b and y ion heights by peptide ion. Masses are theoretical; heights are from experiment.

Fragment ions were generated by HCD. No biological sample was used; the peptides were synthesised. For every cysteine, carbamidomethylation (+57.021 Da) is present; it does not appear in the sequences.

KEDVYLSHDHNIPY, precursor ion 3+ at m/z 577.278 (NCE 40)
182.081	4	y1
258.145	4	b2
279.134	100	y2
373.172	8	b3
472.240	5	b4
486.743	1	b8^2
544.256	4	b9^2
612.786	7	b10^2
635.304	4	b5
669.807	11	b11^2
726.349	1	b12^2
748.388	3	b6
835.420	2	b7
972.479	2	b8
1087.505	7	b9

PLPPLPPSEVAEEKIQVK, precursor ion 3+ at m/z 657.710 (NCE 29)
147.113	9	y1
211.144	35	b2
244.166	2	y4^2
246.181	4	y2
308.197	19	b3
372.734	4	y6^2
374.240	4	y3
405.250	3	b4
437.256	3	y7^2
472.774	7	y8^2
487.324	7	y4
518.334	3	b5
522.308	5	y9^2
586.830	1	y10^2
615.419	6	y5
678.872	6	y12^2
727.398	100	y13^2
744.461	7	y6
783.940	8	y14^2
799.445	3	b15^2
832.467	20	y15^2
873.504	10	y7
880.993	76	y16^2
928.514	1	b9
944.541	10	y8
1043.609	1	y9
1356.705	3	b13
1356.737	3	y12
1453.790	5	y13

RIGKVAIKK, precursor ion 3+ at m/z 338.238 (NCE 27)
147.113	25	y1
228.158	12	b4^2
275.208	32	y2
277.692	47	b5^2
313.211	18	b6^2
327.214	37	b3
388.292	25	y3
433.800	13	b8^2
455.309	100	b4
459.329	67	y4
738.498	11	b7

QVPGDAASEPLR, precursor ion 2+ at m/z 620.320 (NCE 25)
175.119	1	y1
228.134	20	b2
325.187	1	b3
385.256	4	y3
497.235	1	b5
506.757	100	y10^2
514.298	1	y4
556.291	1	y11^2
601.330	5	y5
639.310	1	b7
672.367	5	y6
743.405	6	y7
858.432	2	y8
915.453	4	y9
1012.506	75	y10